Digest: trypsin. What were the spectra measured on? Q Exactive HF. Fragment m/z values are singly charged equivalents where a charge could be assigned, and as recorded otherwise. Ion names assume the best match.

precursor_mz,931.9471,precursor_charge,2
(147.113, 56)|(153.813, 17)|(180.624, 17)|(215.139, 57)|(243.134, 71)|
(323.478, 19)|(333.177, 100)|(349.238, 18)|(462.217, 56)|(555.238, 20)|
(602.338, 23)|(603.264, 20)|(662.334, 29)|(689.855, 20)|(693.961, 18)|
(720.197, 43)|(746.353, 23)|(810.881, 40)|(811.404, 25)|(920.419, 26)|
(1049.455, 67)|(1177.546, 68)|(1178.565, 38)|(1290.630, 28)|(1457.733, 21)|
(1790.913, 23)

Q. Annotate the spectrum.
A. y1 +K = 147.113 | y3 +GE = 333.177 | y4 +E = 462.217 | y6 +SI = 662.334 | y8 +EE = 920.419 | y9 +E = 1049.455 | y10 +K = 1177.546 | y11 +L = 1290.630 | y13++ +NS = 746.353 | y14++ +E = 810.881 | b2 +IE = 243.134 | b5-H2O = 555.238 | a2 = 215.139

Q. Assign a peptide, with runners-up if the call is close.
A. IEENSLKEEESIEGEK [confident, 99%]